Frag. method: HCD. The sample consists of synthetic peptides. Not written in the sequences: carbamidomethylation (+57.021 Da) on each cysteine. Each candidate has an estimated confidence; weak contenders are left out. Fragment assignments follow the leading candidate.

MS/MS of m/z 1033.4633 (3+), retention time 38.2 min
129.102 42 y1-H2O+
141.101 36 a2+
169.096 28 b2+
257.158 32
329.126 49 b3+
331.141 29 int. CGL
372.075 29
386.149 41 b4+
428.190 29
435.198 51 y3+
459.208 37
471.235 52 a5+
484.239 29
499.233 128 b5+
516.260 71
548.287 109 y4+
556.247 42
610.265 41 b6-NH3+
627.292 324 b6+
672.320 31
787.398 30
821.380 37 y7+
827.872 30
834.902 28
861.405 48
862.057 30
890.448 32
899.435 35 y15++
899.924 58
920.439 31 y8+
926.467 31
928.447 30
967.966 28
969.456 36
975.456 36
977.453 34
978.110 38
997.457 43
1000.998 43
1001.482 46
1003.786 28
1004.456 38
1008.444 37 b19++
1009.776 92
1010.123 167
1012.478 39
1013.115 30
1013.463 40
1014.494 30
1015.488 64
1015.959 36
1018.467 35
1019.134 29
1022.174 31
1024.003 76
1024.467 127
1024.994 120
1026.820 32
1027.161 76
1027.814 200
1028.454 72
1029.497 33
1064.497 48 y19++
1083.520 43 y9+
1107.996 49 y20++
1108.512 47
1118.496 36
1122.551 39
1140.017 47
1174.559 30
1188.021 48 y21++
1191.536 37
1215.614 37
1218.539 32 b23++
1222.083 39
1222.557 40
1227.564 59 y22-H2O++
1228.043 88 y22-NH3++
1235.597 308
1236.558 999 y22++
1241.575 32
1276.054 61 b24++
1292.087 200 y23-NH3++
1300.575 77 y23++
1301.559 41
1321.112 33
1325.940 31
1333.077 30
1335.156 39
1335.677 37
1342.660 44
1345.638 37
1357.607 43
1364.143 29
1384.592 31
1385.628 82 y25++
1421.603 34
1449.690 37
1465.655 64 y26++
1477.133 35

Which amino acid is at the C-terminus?
K (lysine).

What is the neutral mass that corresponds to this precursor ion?
3097.368 Da, obtained as 3 × (m/z − 1.00728).

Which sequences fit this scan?
1) APCGLQPCSGGTDCELGRVYVSADLCQK, probability 99%

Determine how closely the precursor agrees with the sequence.
The theoretical value, m/z 1033.4648, yields a relative error of -1.4 ppm.

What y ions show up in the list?
y3, y4, y7, y8, y9, y15, y19, y20, y21, y22, y23, y25 and y26.